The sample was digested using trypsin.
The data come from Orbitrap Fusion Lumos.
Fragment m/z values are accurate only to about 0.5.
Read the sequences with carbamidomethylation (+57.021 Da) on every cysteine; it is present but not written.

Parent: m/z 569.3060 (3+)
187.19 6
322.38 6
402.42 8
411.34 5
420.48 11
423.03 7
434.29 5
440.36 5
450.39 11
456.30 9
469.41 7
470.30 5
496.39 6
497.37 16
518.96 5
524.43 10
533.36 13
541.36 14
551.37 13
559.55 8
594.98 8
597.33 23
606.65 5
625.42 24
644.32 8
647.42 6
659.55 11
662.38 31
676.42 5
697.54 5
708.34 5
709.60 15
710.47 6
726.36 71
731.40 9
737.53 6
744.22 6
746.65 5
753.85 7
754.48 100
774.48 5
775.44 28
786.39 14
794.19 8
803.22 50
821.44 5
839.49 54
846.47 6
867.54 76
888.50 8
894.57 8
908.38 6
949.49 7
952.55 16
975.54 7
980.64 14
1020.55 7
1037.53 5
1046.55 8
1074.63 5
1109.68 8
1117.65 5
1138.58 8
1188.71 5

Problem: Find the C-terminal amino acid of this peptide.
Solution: R, arginine.

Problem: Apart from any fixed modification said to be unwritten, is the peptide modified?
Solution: Yes. What should be reported: oxidation on M11.

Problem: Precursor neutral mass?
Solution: 1704.896 Da, found by subtracting 1.00728 from the m/z and multiplying the difference by 3.

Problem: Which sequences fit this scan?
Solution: RLNLAGELLEM(ox)QFR
Chance of being right: 99%

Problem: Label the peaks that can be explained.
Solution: y(2) +FR (322.38); y(3) +Q (450.39); y(4) +M(ox) (597.33); y(5) +E (726.36); y(6) +L (839.49); y(6)++ (420.48); y(7) +L (952.55); y(8)++ +E (541.36); y(9) +G (1138.58); y(13)++ (775.44); b(4) (497.37); b(6) +AG (625.42); b(7) +E (754.48); b(8) +L (867.54); b(8)++ (434.29); b(9) +L (980.64); b(10) +E (1109.68); y(5)-H2O (708.34); y(6)-H2O (821.44); b(5)-NH3 (551.37); a(4) (469.41)

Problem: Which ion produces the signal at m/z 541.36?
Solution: It is y(8)++ at m/z 541.36: the last 8 residues (ELLEMQFR), charge 2+.

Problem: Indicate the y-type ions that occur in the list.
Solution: y2, y3, y4, y5, y6, y7, y8, y9 and y13.

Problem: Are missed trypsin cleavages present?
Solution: Yes; the enzyme missed 1, after R1.

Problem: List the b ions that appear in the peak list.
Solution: b4, b6, b7, b8, b9 and b10.